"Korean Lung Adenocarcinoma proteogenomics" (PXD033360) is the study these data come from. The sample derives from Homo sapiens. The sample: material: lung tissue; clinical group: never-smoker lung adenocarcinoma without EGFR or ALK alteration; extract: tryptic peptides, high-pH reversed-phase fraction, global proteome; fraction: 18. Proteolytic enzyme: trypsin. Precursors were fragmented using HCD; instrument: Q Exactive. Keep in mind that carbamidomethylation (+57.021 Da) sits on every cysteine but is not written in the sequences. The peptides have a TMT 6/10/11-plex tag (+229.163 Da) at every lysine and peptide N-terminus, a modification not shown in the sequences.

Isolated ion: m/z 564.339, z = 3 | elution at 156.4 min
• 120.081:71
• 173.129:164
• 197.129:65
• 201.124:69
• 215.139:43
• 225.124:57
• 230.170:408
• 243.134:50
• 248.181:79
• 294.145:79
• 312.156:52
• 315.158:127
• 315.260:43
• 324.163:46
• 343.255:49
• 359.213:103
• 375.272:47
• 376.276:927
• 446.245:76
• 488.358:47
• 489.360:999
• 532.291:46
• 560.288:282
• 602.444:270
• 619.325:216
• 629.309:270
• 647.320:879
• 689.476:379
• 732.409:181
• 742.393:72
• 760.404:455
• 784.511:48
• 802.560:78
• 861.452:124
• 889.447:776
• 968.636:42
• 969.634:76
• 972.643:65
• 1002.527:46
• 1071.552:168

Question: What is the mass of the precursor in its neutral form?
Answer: 1689.995 Da, from (m/z − 1.00728) × 3.

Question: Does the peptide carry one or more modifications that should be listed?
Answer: The answer is no.

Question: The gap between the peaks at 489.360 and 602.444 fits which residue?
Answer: The gap equals 113.084 and corresponds to leucine or isoleucine (L/I), which has a residue mass of 113.084.

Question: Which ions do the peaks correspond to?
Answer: 376.276 = y1, 489.360 = y2, 602.444 = y3, 689.476 = y4, 802.560 = y5, 359.213 = b1, 446.245 = b2, 560.288 = b3, 647.320 = b4, 760.404 = b5, 889.447 = b6, 1002.527 = b7, 629.309 = b4-H2O, 742.393 = b5-H2O, 1071.552 = b8-H2O, 532.291 = a3, 619.325 = a4, 732.409 = a5, 861.452 = a6, 173.129 = internal SL-CO, 201.124 = internal SL, 215.139 = internal LE-CO, 225.124 = internal LE-H2O, 243.134 = internal LE, 230.170 = whole tag

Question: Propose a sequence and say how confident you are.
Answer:
  ESNSLEISLIK: secure, 99%

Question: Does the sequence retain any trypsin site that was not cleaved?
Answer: No missed sites.

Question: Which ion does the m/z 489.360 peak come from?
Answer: The ion y2 gives the peak at m/z 489.360; it corresponds to the last 2 residues (IK), charge 1+.